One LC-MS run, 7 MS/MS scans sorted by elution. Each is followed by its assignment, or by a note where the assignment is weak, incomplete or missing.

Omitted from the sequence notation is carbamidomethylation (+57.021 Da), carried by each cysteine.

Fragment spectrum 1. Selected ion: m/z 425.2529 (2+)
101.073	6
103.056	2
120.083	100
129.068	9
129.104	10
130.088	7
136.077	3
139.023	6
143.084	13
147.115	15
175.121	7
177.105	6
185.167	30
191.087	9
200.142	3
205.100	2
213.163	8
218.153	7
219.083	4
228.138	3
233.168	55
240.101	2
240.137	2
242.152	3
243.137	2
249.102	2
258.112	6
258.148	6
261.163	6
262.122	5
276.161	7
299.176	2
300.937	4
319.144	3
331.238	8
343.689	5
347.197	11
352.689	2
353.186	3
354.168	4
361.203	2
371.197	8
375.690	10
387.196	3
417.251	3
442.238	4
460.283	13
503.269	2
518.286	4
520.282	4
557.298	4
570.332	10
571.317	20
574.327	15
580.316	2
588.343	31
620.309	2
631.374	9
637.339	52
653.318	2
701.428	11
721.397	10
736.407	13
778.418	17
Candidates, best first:
* FIQELAK via the M+1 peak: 99%
Elemental formula: C40H65N9O11
Theoretical neutral mass: 847.4804 Da
Measured neutral mass: 848.491 Da (M+1 peak)
Order not fixed by the main ion series: none
Fragment ions:
101.073	6	imm Q
103.056	2	?
120.083	100	imm F
129.068	9	?
129.104	10	y1-H2O
130.088	7	y1-NH3
136.077	3	?
139.023	6	?
143.084	13	?
147.115	15	y1
175.121	7	?
177.105	6	?
185.167	30	?
191.087	9	?
200.142	3	y2-H2O
205.100	2	?
213.163	8	?
218.153	7	y2
219.083	4	?
228.138	3	?
233.168	55	a2
240.101	2	int QE-H2O
240.137	2	?
242.152	3	int IQ
243.137	2	int EL
249.102	2	?
258.112	6	int QE
258.148	6	?
261.163	6	b2
262.122	5	?
276.161	7	?
299.176	2	?
300.937	4	?
319.144	3	?
331.238	8	y3
343.689	5	?
347.197	11	?
352.689	2	?
353.186	3	int IQE-H2O
354.168	4	?
361.203	2	?
371.197	8	int IQE
375.690	10	?
387.196	3	?
417.251	3	?
442.238	4	int QELA
460.283	13	y4
503.269	2	?
518.286	4	?
520.282	4	?
557.298	4	?
570.332	10	y5-H2O
571.317	20	y5-NH3
574.327	15	?
580.316	2	?
588.343	31	y5
620.309	2	?
631.374	9	?
637.339	52	?
653.318	2	?
701.428	11	y6
721.397	10	?
736.407	13	?
778.418	17	?

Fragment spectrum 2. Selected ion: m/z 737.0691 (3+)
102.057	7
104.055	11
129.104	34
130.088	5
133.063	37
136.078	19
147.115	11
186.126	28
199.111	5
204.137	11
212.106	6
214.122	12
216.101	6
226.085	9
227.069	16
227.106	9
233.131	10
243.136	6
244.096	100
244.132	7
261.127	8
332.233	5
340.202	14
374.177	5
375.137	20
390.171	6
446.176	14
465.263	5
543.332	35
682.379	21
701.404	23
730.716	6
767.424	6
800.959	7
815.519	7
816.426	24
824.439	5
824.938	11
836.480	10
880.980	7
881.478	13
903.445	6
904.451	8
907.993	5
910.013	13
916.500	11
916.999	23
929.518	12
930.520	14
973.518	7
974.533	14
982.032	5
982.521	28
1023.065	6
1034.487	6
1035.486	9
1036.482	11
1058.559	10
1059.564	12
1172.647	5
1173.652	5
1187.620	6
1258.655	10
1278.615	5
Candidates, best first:
* YPEFATEEGQLKGIEQLKK via the M+1 peak: 90%
Elemental formula: C100H158N24O32
Theoretical neutral mass: 2207.1474 Da
Measured neutral mass: 2208.185 Da (M+1 peak)
Order not fixed by the main ion series: T6-K18
Fragment ions:
102.057	7	imm E
104.055	11	?
129.104	34	y1-H2O
130.088	5	y1-NH3
133.063	37	?
136.078	19	imm Y
147.115	11	y1
186.126	28	?
199.111	5	?
204.137	11	?
212.106	6	?
214.122	12	?
216.101	6	?
226.085	9	?
227.069	16	?
227.106	9	?
233.131	10	a2
243.136	6	?
244.096	100	?
244.132	7	?
261.127	8	b2
332.233	5	?
340.202	14	?
374.177	5	?
375.137	20	?
390.171	6	b3
446.176	14	?
465.263	5	?
543.332	35	?
682.379	21	y18^3
701.404	23	?
730.716	6	?
767.424	6	?
800.959	7	y14^2
815.519	7	?
816.426	24	?
824.439	5	?
824.938	11	?
836.480	10	y15^2
880.980	7	?
881.478	13	?
903.445	6	?
904.451	8	?
907.993	5	?
910.013	13	y16^2
916.500	11	?
916.999	23	?
929.518	12	?
930.520	14	?
973.518	7	?
974.533	14	y17^2
982.032	5	?
982.521	28	?
1023.065	6	y18^2
1034.487	6	?
1035.486	9	?
1036.482	11	?
1058.559	10	?
1059.564	12	?
1172.647	5	?
1173.652	5	?
1187.620	6	?
1258.655	10	?
1278.615	5	?

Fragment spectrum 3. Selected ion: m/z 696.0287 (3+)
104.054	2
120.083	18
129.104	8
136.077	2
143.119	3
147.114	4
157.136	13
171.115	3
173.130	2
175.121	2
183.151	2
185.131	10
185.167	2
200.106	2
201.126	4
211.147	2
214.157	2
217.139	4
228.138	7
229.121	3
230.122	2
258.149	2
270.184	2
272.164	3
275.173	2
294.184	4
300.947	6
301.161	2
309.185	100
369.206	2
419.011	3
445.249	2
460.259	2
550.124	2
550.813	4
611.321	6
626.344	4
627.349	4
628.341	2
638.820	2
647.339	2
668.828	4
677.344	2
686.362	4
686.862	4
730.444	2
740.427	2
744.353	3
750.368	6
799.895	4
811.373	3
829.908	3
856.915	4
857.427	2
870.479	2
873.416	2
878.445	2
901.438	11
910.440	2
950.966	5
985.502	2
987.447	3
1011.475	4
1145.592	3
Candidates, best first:
* ALVGSGISGDIKGETMYMGAK via the M+1 peak: 90%
Elemental formula: C89H149N23O30S2
Theoretical neutral mass: 2084.0282 Da
Measured neutral mass: 2085.064 Da (M+1 peak)
Order not fixed by the main ion series: A1-L2, G4-I7, S8-D10, I11-K12, G13-M18, G19-A20
Fragment ions:
104.054	2	imm M
120.083	18	?
129.104	8	y1-H2O
136.077	2	imm Y
143.119	3	?
147.114	4	y1
157.136	13	a2
171.115	3	?
173.130	2	?
175.121	2	?
183.151	2	?
185.131	10	b2
185.167	2	?
200.106	2	?
201.126	4	y2-NH3
211.147	2	?
214.157	2	?
217.139	4	?
228.138	7	?
229.121	3	?
230.122	2	?
258.149	2	y3-NH3
270.184	2	int LVG
272.164	3	?
275.173	2	y3
294.184	4	?
300.947	6	?
301.161	2	?
309.185	100	?
369.206	2	?
419.011	3	?
445.249	2	?
460.259	2	?
550.124	2	?
550.813	4	?
611.321	6	?
626.344	4	?
627.349	4	?
628.341	2	?
638.820	2	?
647.339	2	?
668.828	4	?
677.344	2	?
686.362	4	?
686.862	4	?
730.444	2	?
740.427	2	?
744.353	3	y14^2
750.368	6	b16-NH3^2
799.895	4	?
811.373	3	?
829.908	3	?
856.915	4	?
857.427	2	b10
870.479	2	?
873.416	2	?
878.445	2	?
901.438	11	y18^2
910.440	2	?
950.966	5	y19^2
985.502	2	?
987.447	3	y9
1011.475	4	?
1145.592	3	?

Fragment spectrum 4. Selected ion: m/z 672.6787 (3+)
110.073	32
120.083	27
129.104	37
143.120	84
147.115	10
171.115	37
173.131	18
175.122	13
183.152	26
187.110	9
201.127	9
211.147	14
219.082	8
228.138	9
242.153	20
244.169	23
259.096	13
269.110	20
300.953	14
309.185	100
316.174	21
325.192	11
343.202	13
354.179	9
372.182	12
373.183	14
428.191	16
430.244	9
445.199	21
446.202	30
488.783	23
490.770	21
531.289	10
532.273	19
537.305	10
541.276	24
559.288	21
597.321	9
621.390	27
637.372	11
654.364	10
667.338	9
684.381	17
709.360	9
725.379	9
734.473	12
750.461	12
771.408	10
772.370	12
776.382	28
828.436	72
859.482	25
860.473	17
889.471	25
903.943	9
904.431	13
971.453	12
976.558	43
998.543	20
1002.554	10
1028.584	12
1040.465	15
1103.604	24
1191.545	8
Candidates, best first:
* KLENN[+0.9840]GDMHPELFTLTR: 50%
* KLEN[+0.9840]NGDMHPELFTLTR: 10%
The site of the modification is ambiguous.
Measured neutral mass: 2015.014 Da
Fragment ions (best match):
110.073	32	imm H
120.083	27	imm F
129.104	37	?
143.120	84	?
147.115	10	?
171.115	37	?
173.131	18	?
175.122	13	y1
183.152	26	?
187.110	9	?
201.127	9	?
211.147	14	?
219.082	8	?
228.138	9	?
242.153	20	?
244.169	23	?
259.096	13	?
269.110	20	?
300.953	14	?
309.185	100	?
316.174	21	?
325.192	11	?
343.202	13	?
354.179	9	?
372.182	12	?
373.183	14	?
428.191	16	?
430.244	9	?
445.199	21	?
446.202	30	?
488.783	23	y8^2
490.770	21	?
531.289	10	?
532.273	19	?
537.305	10	?
541.276	24	?
559.288	21	?
597.321	9	?
621.390	27	?
637.372	11	y5
654.364	10	?
667.338	9	?
684.381	17	?
709.360	9	?
725.379	9	?
734.473	12	?
750.461	12	y6
771.408	10	?
772.370	12	?
776.382	28	?
828.436	72	?
859.482	25	?
860.473	17	?
889.471	25	?
903.943	9	?
904.431	13	?
971.453	12	?
976.558	43	y8
998.543	20	?
1002.554	10	?
1028.584	12	?
1040.465	15	b9
1103.604	24	?
1191.545	8	?

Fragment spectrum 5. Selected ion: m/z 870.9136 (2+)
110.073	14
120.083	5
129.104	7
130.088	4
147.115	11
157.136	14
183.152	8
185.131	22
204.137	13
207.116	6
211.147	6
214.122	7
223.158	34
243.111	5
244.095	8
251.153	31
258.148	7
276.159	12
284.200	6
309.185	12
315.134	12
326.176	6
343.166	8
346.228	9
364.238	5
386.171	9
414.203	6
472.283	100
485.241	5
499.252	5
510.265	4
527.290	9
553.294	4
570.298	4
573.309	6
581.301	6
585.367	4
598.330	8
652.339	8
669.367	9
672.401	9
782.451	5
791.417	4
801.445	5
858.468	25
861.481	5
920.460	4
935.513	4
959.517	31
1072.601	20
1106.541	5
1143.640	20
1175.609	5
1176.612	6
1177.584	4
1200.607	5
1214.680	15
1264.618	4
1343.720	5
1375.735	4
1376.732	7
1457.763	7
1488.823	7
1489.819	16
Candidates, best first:
* SFNQSAWEGLQAW[+31.9898]GK: 35%
Measured neutral mass: 1739.813 Da
Fragment ions:
110.073	14	?
120.083	5	imm F
129.104	7	y1-H2O
130.088	4	y1-NH3
147.115	11	y1
157.136	14	?
183.152	8	?
185.131	22	?
204.137	13	y2
207.116	6	a2
211.147	6	?
214.122	7	?
223.158	34	?
243.111	5	?
244.095	8	?
251.153	31	?
258.148	7	?
276.159	12	?
284.200	6	?
309.185	12	?
315.134	12	?
326.176	6	?
343.166	8	?
346.228	9	?
364.238	5	?
386.171	9	?
414.203	6	?
472.283	100	?
485.241	5	?
499.252	5	?
510.265	4	?
527.290	9	?
553.294	4	?
570.298	4	?
573.309	6	?
581.301	6	?
585.367	4	?
598.330	8	?
652.339	8	?
669.367	9	?
672.401	9	?
782.451	5	?
791.417	4	y7
801.445	5	?
858.468	25	?
861.481	5	?
920.460	4	y8
935.513	4	?
959.517	31	?
1072.601	20	?
1106.541	5	y9
1143.640	20	?
1175.609	5	?
1176.612	6	?
1177.584	4	y10
1200.607	5	?
1214.680	15	?
1264.618	4	y11
1343.720	5	?
1375.735	4	?
1376.732	7	?
1457.763	7	?
1488.823	7	?
1489.819	16	?

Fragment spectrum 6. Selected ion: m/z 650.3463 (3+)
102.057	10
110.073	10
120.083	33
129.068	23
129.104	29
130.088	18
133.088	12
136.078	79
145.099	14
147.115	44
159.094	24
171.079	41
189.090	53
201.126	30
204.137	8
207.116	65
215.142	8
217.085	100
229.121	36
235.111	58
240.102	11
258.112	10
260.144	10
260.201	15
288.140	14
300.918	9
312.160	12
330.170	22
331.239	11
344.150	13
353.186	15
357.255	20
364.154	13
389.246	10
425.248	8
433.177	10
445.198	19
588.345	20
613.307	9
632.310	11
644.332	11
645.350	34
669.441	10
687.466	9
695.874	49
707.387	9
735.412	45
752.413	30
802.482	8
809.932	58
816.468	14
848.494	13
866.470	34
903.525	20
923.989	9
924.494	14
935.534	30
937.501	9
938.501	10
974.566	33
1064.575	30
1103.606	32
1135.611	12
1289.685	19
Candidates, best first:
* TDIDLTWEATDKVEALK via the M+1 peak: 99%
Elemental formula: C86H138N20O31
Theoretical neutral mass: 1946.9837 Da
Measured neutral mass: 1948.017 Da (M+1 peak)
Order not fixed by the main ion series: D11-E14
Fragment ions:
102.057	10	imm E
110.073	10	?
120.083	33	?
129.068	23	?
129.104	29	y1-H2O
130.088	18	y1-NH3
133.088	12	?
136.078	79	?
145.099	14	?
147.115	44	y1
159.094	24	imm W
171.079	41	?
189.090	53	a2
201.126	30	int DI-CO
204.137	8	?
207.116	65	?
215.142	8	int LT
217.085	100	b2
229.121	36	int DI
235.111	58	?
240.102	11	?
258.112	10	?
260.144	10	int TW-CO
260.201	15	y2
288.140	14	int TW
300.918	9	?
312.160	12	b3-H2O
330.170	22	b3
331.239	11	y3
344.150	13	int DID
353.186	15	?
357.255	20	?
364.154	13	?
389.246	10	?
425.248	8	?
433.177	10	?
445.198	19	b4
588.345	20	?
613.307	9	?
632.310	11	?
644.332	11	parent-NH3^3
645.350	34	y11^2
669.441	10	y6-H2O
687.466	9	?
695.874	49	y12^2
707.387	9	?
735.412	45	?
752.413	30	y13^2
802.482	8	y7
809.932	58	y14^2
816.468	14	?
848.494	13	?
866.470	34	y15^2
903.525	20	y8
923.989	9	y16^2
924.494	14	y16^2 isotope
935.534	30	?
937.501	9	?
938.501	10	?
974.566	33	y9
1064.575	30	?
1103.606	32	y10
1135.611	12	?
1289.685	19	y11

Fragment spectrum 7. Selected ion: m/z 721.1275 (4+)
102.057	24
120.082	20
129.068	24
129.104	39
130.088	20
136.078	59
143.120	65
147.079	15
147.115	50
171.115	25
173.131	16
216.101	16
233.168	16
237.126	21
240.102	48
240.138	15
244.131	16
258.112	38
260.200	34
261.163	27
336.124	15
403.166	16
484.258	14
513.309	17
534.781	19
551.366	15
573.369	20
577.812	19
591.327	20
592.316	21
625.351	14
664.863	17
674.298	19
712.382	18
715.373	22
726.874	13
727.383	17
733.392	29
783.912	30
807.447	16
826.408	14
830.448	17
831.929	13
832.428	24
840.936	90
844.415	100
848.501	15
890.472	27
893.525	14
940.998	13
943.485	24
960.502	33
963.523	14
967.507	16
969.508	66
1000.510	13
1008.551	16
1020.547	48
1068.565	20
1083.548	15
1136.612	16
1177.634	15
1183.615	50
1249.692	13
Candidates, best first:
* GIDKVSDEVGTVNTSELQDNIDKYLK via the M+1 peak: 99%
Elemental formula: C123H202N32O47
Theoretical neutral mass: 2879.4400 Da
Measured neutral mass: 2880.481 Da (M+1 peak)
Order not fixed by the main ion series: G1-I2, D3-V5, S6-D7, S15-E16, N20-D22, K23-Y24
Fragment ions:
102.057	24	imm E
120.082	20	?
129.068	24	?
129.104	39	y1-H2O
130.088	20	y1-NH3
136.078	59	imm Y
143.120	65	a2
147.079	15	?
147.115	50	y1
171.115	25	b2
173.131	16	?
216.101	16	int NT
233.168	16	?
237.126	21	?
240.102	48	?
240.138	15	?
244.131	16	int DK
258.112	38	?
260.200	34	y2
261.163	27	?
336.124	15	?
403.166	16	?
484.258	14	?
513.309	17	b5
534.781	19	?
551.366	15	y4
573.369	20	?
577.812	19	?
591.327	20	?
592.316	21	?
625.351	14	y10^2
664.863	17	?
674.298	19	?
712.382	18	?
715.373	22	b7
726.874	13	?
727.383	17	?
733.392	29	y12^2
783.912	30	y13^2
807.447	16	?
826.408	14	b8-H2O
830.448	17	?
831.929	13	y14-H2O^2
832.428	24	y14-NH3^2
840.936	90	y14^2
844.415	100	b8
848.501	15	?
890.472	27	y15^2
893.525	14	y7
940.998	13	y16^2
943.485	24	b9
960.502	33	y17-H2O^2
963.523	14	?
967.507	16	?
969.508	66	y17^2
1000.510	13	b10
1008.551	16	y8
1020.547	48	?
1068.565	20	?
1083.548	15	?
1136.612	16	y9
1177.634	15	?
1183.615	50	?
1249.692	13	y10

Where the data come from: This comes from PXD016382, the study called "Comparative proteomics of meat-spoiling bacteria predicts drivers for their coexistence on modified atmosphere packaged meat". Sample conditions: material: bacterial cells; medium: meat simulation medium; time: exponential growth phase. The protein sample was treated with trypsin for digestion. Recorded with HCD fragmentation (instrument: Q Exactive HF-X).